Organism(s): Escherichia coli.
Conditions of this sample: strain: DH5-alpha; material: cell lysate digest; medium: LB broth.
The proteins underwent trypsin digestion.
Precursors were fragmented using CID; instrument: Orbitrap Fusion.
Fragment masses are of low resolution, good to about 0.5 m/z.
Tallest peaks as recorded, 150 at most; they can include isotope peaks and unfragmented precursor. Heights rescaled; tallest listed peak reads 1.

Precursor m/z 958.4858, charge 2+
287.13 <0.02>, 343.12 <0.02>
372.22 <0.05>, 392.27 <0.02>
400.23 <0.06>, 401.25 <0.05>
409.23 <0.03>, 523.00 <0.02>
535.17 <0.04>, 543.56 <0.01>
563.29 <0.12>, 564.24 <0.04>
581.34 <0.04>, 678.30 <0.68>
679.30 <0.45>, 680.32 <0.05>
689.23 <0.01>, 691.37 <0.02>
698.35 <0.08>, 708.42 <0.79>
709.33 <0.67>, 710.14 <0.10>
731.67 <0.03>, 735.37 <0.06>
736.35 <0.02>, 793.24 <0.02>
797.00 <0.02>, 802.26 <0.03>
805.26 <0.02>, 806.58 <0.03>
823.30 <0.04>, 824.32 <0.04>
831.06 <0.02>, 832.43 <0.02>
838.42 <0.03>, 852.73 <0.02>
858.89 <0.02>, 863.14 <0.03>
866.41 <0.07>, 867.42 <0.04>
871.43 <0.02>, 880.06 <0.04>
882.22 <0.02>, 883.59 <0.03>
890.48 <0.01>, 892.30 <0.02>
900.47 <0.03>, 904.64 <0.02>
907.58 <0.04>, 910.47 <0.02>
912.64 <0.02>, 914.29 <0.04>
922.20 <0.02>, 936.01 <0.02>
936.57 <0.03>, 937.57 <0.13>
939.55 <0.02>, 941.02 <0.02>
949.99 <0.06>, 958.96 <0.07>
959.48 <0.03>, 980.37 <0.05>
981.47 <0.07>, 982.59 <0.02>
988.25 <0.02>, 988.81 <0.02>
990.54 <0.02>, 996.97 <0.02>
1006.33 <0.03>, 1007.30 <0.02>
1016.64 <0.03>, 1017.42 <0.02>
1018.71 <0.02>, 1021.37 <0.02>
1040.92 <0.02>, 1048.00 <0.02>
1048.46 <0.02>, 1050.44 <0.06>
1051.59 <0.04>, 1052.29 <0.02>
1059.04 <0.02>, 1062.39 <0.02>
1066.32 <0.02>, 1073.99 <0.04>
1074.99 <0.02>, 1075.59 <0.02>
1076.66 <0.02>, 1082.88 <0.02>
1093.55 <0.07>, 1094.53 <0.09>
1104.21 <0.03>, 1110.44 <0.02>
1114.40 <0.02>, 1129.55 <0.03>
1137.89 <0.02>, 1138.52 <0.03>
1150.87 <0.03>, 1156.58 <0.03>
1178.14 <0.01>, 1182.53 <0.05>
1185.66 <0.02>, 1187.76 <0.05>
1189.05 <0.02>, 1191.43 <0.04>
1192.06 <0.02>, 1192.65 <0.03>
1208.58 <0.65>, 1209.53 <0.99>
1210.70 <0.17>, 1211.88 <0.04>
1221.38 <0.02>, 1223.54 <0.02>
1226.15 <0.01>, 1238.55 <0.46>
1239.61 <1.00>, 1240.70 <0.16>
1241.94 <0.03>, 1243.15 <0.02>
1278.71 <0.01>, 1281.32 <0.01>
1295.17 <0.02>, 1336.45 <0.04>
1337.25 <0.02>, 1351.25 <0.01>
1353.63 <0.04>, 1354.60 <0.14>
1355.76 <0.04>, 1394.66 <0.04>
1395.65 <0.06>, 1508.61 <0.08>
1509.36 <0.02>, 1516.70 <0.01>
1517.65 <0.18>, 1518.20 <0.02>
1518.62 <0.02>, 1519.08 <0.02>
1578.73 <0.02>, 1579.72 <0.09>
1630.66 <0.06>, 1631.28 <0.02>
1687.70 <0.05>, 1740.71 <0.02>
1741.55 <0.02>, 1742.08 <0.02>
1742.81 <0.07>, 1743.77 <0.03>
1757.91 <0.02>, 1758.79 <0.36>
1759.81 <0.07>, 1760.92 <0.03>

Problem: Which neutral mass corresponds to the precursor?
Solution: Evaluating 2 × (m/z − 1.00728) gives 1914.957 Da.

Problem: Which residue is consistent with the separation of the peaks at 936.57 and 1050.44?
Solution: Gap 113.87: asparagine (N), residue mass 114.04.

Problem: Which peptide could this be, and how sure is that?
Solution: {"(+229.16)-GLYDGMNLDWLAYR": "almost certain"}

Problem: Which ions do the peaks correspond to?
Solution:
| m/z | ion |
|---|---|
| 409.23 | y3 |
| 708.42 | y5 |
| 823.30 | y6 |
| 936.57 | y7 |
| 1050.44 | y8 |
| 1238.55 | y10 |
| 1353.63 | y11 |
| 287.13 | b1 |
| 400.23 | b2 |
| 563.29 | b3 |
| 678.30 | b4 |
| 735.37 | b5 |
| 866.41 | b6 |
| 980.37 | b7 |
| 1093.55 | b8 |
| 1208.58 | b9 |
| 1394.66 | b10 |
| 372.22 | a2 |
| 838.42 | a6 |
| 564.24 | b3 M+1 |
| 736.35 | b5 M+1 |
| 867.42 | b6 M+1 |
| 1051.59 | y8 M+1 |

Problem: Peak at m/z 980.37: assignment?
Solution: The peak at m/z 980.37 is assigned to b7, which represents the first 7 residues (GLYDGMN), charge 1+.